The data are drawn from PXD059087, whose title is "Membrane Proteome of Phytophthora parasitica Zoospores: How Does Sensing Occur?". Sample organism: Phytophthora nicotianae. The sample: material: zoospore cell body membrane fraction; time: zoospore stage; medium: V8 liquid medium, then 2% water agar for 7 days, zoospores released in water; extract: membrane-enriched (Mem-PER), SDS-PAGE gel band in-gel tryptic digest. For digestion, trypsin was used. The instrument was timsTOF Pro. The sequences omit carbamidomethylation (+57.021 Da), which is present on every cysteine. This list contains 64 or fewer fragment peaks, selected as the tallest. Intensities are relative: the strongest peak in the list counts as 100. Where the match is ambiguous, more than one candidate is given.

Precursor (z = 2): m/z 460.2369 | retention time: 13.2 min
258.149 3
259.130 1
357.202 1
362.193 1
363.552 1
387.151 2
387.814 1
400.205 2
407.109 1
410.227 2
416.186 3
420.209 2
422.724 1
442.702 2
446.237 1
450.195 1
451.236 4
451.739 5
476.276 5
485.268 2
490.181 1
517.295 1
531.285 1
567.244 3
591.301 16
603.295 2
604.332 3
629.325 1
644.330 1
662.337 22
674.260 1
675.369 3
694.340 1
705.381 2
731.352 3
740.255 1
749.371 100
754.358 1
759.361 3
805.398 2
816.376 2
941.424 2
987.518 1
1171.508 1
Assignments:
b(3)	258.149
y(2)-NH3	259.130
y(8)-H2O²⁺	422.724
precursor-H2O²⁺	451.236
y(4)	476.276
y(5)	591.301
b(7)	644.330
y(6)	662.337
y(7)-H2O	731.352
y(7)	749.371
Peptide call: GLSADLSEK (prob. 99%)
Precursor mass error: -7.1 ppm
Intensity explained: 72%
Taxon: Phytophthora nicotianae
Precursor neutral mass: 918.459 Da
Stretches of unproven order: G1-L2, L6-S7, E8-K9